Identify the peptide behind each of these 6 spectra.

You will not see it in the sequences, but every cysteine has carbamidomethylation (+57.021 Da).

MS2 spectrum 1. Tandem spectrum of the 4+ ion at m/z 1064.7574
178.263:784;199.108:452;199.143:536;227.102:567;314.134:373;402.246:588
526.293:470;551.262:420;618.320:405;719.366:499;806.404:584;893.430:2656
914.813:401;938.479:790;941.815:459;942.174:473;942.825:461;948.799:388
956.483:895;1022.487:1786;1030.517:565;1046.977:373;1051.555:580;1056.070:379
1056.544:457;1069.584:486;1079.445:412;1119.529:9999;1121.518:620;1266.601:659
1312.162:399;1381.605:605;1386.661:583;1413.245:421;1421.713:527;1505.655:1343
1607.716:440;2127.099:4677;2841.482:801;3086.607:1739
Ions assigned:
  199.108 internal TP
  199.143 b2
  227.102 internal EP
  314.134 internal EPS
  402.246 y3
  551.262 y10-H2O++
  618.320 y5
  719.366 y6
  806.404 y7
  893.430 y8
  938.479 b9-H2O
  956.483 b9
  1022.487 y9
  1046.977 y19-H2O++
  1051.555 b10-H2O
  1069.584 b10
  1119.529 y10
  1266.601 y11
  1381.605 y12
Sequences that fit:
- VVEPSETLTIVSETPTEVHPEPSPSTMDFPESSTTDVQR - 90%
PTMs: none
Mass error: +0.1 ppm
Cleavages seen: 12 of 38
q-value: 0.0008

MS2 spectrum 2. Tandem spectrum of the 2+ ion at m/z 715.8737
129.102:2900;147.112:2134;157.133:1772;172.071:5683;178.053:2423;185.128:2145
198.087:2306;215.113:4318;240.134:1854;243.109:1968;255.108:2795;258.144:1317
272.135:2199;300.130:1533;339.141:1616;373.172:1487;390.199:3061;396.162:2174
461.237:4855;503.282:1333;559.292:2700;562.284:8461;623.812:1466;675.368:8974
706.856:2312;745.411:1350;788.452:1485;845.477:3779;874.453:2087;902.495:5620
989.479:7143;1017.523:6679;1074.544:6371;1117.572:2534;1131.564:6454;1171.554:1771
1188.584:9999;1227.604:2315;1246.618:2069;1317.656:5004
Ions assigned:
  129.102 y1-H2O
  147.112 y1
  157.133 a2
  185.128 b2
  373.172 internal EKD
  503.282 y4
  559.292 y9++
  623.812 y10++
  745.411 y6
  874.453 y7
  989.479 y8
  1117.572 y9
  1171.554 b10
  1246.618 y10
  1317.656 y11
Sequences that fit:
- IAEKDEEIDQLK - 99%
PTMs: none
Mass error: +2.0 ppm
Cleavages seen: 9 of 11
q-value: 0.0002

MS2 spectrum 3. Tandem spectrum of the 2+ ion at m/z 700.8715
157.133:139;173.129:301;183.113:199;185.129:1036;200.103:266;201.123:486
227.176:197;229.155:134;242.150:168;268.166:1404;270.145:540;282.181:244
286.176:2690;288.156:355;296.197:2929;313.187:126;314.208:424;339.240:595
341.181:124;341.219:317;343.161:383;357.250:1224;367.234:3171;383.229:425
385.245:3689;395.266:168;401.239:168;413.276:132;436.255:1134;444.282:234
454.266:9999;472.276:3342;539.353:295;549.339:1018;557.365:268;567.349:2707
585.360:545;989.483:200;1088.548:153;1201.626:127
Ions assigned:
  200.103 b2
  313.187 b3
  989.483 y8
  1088.548 y9
  1201.626 y10
Sequences that fit:
- AQLVEIVGCHFK - 90%
PTMs: only the fixed ones
Mass error: +0.2 ppm
Cleavages seen: 3 of 11
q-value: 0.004

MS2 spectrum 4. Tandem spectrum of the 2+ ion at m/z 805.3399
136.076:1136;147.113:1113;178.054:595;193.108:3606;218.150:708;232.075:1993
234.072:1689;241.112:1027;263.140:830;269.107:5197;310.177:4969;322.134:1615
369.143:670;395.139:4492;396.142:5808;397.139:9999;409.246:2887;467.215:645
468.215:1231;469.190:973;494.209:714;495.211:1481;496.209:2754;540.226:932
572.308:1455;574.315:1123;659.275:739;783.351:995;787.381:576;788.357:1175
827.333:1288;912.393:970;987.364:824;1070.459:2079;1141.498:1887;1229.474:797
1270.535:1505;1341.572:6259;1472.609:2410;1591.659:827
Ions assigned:
  136.076 immonium Y
  147.113 y1
  218.150 y2
  241.112 a2
  269.107 b2
  322.134 b3-H2O
  469.190 b4
  540.226 b5
  783.351 y6
  827.333 b8
  912.393 y7
  987.364 b9
  1070.459 y9
  1141.498 y10
  1229.474 b11
  1270.535 y11
  1341.572 y12
  1472.609 y13
Sequences that fit:
- HMAEASAECQNYAK - 99%
PTMs: only the fixed ones
Mass error: -0.5 ppm
Cleavages seen: 11 of 13
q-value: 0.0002

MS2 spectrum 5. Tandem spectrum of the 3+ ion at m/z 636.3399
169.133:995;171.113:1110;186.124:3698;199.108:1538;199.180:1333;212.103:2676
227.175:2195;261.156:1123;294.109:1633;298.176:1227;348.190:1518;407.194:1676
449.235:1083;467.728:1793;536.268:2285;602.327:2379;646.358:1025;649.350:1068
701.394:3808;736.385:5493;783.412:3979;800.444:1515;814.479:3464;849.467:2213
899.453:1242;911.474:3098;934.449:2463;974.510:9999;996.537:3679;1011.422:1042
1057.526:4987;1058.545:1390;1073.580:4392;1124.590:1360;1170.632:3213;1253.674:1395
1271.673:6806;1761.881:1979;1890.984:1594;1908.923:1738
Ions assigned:
  186.124 y2-H2O
  261.156 y3
  348.190 y4
  449.235 y5
  536.268 y6
  646.358 b5
  649.350 y7
  736.385 y8
  783.412 b6
  849.467 y9
  911.474 b7
  996.537 y10
  1058.545 b8
  1124.590 y11
  1761.881 y16-NH3
Sequences that fit:
- KQELFHQFISLSTSGGK - 99%
PTMs: none
Mass error: +1.6 ppm
Cleavages seen: 10 of 16
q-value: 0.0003

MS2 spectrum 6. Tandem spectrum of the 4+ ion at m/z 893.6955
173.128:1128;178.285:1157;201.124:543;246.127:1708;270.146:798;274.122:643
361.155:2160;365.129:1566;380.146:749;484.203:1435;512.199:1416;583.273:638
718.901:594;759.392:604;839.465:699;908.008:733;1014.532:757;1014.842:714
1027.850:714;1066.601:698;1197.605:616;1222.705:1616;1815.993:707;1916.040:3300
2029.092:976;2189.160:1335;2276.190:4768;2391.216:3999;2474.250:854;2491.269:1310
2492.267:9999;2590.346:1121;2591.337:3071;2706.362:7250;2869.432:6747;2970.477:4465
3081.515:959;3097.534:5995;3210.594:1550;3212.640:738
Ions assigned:
  173.128 a2
  201.124 b2
  246.127 internal LC-CO
  274.122 internal LC
  361.155 b3
  380.146 internal TYD
  718.901 y13++
  839.465 y15++
  908.008 y16++
  1066.601 y10
  1222.705 y11
  1916.040 y17
  2189.160 y19
  2276.190 y20
  2391.216 y21
  2474.250 y22-H2O
  2492.267 y22
  2591.337 y23
  2706.362 y24
  2869.432 y25
  2970.477 y26
  3081.515 y28-NH3
Sequences that fit:
- SLCIGATYDVTDSCITHQIVDRPGQQTPIIGR - 99%
PTMs: only the fixed ones
Mass error: -0.8 ppm
Cleavages seen: 16 of 31
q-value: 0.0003

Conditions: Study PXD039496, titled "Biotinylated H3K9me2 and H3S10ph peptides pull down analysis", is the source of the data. Organism of origin: Mus musculus. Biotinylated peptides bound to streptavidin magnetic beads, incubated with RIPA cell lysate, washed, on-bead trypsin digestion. Proteolysis: trypsin. Instrument = Orbitrap Fusion Lumos. Processing: isotope clusters collapsed and converted to charge 1; other peaks left as measured.